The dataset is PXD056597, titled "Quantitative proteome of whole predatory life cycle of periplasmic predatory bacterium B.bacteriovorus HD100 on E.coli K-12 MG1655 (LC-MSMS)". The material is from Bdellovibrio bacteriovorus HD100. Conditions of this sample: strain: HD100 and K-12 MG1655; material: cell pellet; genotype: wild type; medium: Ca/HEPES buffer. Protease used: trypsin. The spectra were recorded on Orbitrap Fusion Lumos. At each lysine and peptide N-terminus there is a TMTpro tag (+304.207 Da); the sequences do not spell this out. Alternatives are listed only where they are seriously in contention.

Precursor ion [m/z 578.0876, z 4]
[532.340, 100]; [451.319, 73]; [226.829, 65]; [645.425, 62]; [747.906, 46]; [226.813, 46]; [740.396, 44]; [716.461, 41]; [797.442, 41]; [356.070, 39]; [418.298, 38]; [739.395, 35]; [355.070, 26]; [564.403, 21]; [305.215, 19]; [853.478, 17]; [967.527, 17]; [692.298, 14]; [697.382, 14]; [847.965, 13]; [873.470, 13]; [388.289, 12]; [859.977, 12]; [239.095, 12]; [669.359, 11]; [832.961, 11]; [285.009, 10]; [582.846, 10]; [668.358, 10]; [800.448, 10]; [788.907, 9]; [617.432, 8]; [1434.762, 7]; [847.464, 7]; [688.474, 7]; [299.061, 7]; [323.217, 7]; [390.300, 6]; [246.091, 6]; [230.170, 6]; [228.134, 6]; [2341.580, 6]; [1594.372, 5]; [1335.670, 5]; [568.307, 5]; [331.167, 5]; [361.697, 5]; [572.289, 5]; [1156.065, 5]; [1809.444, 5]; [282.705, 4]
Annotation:
- 451.319: y1 +K
- 564.403: y2 +L
- 282.705: y2²⁺
- 582.846: y7²⁺
- 697.382: y9²⁺ +ND
- 747.906: y10²⁺ +T
- 797.442: y11²⁺ +V
- 832.961: y12²⁺ +A
- 418.298: b1 +L
- 532.340: b2 +N
- 645.425: b3 +L
- 716.461: b4 +A
- 873.470: b13²⁺
- 739.395: y10-NH3²⁺
- 390.300: a1
- 617.432: a3
- 228.134: internal NL
- 305.215: tag ion
Suggested sequence: LNLAVTNDRVESELK 0.99
Chemical formula: C88[13C]14H175N23[15N]4O32; Intensity explained: 54%; Cleavages seen: 9 of 14; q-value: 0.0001; Source protein: Survival protein SurA (surA, Q6MRQ7); Organism: Bdellovibrio bacteriovorus; Precursor neutral mass: 2308.321 Da; Order not shown by the fragments: N7-D8, R9-E13